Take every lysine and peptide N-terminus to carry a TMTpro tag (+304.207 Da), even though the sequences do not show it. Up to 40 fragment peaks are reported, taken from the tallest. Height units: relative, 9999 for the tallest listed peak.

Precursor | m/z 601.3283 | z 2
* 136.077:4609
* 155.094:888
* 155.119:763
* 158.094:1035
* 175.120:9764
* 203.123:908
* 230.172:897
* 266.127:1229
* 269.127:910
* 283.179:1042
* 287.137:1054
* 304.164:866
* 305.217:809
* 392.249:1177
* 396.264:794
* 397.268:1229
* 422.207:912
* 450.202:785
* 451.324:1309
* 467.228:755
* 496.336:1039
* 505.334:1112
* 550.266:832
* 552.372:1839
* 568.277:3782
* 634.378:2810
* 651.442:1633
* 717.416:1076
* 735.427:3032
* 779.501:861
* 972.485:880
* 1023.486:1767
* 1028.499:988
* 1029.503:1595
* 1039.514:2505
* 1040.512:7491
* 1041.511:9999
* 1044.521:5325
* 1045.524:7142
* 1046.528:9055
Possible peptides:
  SLETYER - 0.99
Mods: only the fixed ones | Chemical formula: C46[13C]7H85N11[15N]2O18 | Theoretical neutral mass: 1200.6311 Da | Error: +9.1 ppm | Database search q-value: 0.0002 | Species: Mus musculus
Peaks accounted for: 175.120 y1, 136.077 Imm-Y, 568.277 y4, 735.427 b4, 634.378 b3, 392.249 b1, 505.334 b2, 717.416 b4-18, 287.137 y2-17, 158.094 y1-17, 304.164 y2, 550.266 y4-18, 305.217 cleaved tag, 450.202 y3-17, 467.228 y3

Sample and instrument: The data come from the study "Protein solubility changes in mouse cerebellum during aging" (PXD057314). The material is from Mus musculus. Sample details: run type: fraction series; material: cerebellum; fraction: 42. Protein cleavage by trypsin. MS instrument: Orbitrap Exploris 480 | fragmentation: HCD.